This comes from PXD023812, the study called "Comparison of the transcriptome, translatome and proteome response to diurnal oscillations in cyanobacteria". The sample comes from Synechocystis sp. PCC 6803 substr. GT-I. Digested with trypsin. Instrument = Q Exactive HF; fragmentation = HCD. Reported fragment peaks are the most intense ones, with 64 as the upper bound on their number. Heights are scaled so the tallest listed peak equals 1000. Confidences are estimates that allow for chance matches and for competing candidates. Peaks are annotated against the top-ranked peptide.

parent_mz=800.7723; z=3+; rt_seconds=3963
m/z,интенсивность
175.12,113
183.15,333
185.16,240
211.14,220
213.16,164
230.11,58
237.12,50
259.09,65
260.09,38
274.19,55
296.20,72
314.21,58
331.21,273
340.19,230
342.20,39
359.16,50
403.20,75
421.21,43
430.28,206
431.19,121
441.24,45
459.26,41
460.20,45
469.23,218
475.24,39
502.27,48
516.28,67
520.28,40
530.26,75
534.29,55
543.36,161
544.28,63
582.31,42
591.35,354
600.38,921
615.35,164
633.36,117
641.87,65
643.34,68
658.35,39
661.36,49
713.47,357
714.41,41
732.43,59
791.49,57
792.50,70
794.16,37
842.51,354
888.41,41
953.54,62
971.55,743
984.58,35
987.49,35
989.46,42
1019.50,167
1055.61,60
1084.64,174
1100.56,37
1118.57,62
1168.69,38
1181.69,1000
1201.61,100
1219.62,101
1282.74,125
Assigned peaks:
* 175.12 = y1 +R
* 274.19 = y2 +V
* 331.21 = y3 +G
* 430.28 = y4 +V
* 543.36 = y5 +L
* 600.38 = y6 +G
* 713.47 = y7 +I
* 842.51 = y8 +E
* 971.55 = y9 +E
* 1084.64 = y10 +I
* 1181.69 = y11 +P
* 591.35 = y11²⁺
* 1282.74 = y12 +T
* 641.87 = y12²⁺
* 213.16 = b2 +LV
* 314.21 = b3 +T
* 534.29 = b5 +YG
* 633.36 = b6 +V
* 732.43 = b7 +V
* 1019.50 = b10 +S[Formyl]GD
* 1118.57 = b11 +V
* 1219.62 = b12 +T
* 953.54 = y9-H2O
* 296.20 = b3-H2O
* 459.26 = b4-H2O
* 516.28 = b5-H2O
* 615.35 = b6-H2O
* 714.41 = b7-H2O
* 1100.56 = b11-H2O
* 1201.61 = b12-H2O
* 185.16 = a2
* 183.15 = PI-CO internal
* 211.14 = PI internal
* 259.09 = EE internal
* 340.19 = PIE internal
* 421.21 = VTYG internal
* 441.24 = TPIE internal
* 469.23 = PIEE internal
* 582.31 = PIEEI internal
Candidates, best first:
- LVTYGVVS[Formyl]GDVTPIEEIGLVGVR 0.85
- none of these 0.15
Modified residues: formylation on S8
Share of listed intensity explained: 85%
Cleavages seen: 18 of 22
From protein: Allophycocyanin alpha chain (apcA, Q01951)
Protein positions: 91-113